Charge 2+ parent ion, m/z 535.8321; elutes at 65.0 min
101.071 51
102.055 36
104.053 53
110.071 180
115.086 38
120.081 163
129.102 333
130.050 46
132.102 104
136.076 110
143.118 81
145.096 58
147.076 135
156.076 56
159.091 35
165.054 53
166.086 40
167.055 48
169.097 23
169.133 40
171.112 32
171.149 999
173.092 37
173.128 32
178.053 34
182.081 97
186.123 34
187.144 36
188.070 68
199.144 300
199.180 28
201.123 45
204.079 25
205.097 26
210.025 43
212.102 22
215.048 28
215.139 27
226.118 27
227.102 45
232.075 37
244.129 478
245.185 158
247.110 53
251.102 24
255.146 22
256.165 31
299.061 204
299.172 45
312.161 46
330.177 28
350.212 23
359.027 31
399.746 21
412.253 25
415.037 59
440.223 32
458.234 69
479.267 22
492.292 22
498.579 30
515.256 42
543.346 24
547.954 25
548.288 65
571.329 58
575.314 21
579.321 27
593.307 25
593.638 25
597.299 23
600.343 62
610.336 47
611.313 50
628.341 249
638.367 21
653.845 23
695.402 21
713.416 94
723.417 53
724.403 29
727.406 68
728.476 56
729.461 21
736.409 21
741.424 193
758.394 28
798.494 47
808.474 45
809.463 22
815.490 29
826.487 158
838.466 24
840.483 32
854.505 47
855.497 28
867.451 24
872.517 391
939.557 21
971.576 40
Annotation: 132.102 (y1 +L); 245.185 (y2 +L); 543.346 (y5 +QGI); 728.476 (y7 +GK); 815.490 (y8 +S); 872.517 (y9 +G); 971.576 (y10 +V); 199.144 (b2 +VV); 256.165 (b3 +G); 826.487 (b9); 939.557 (b10 +L); 854.505 (y9-H2O); 855.497 (y9-NH3); 638.367 (b7-H2O); 808.474 (b9-H2O); 809.463 (b9-NH3); 171.149 (a2); 226.118 (internal VGS-H2O); 244.129 (internal VGS); 299.172 (internal QGI); 330.177 (internal GSGK); 412.253 (internal QGIL); 101.071 (imm. Q)
Leading candidate: VVGSGKQGILL, 0.99
PTMs: none | Formula: C48H87N13O14 | Mass error: +0.1 ppm | Explained intensity: 42% | Backbone bonds with an ion: 7 of 10 | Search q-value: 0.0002 | Protein match: Peroxiredoxin-like 2A (PRXL2A, Q9BRX8) | Position in protein: 186-196 | Species: Homo sapiens | Stretches of unproven order: G5-K6, Q7-I9

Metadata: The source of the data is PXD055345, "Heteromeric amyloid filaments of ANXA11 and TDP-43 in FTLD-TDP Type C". This one is from Homo sapiens. Recorded for this sample: material: prefrontal cortex, sarkosyl-insoluble filament extract; clinical group: FTLD-TDP type C; extract: sarkosyl-insoluble, chymotrypsin digest; fraction: 4. Proteolytic enzyme: chymotrypsin. Mass spectrometer: Q Exactive Plus. Fragmentation method: HCD.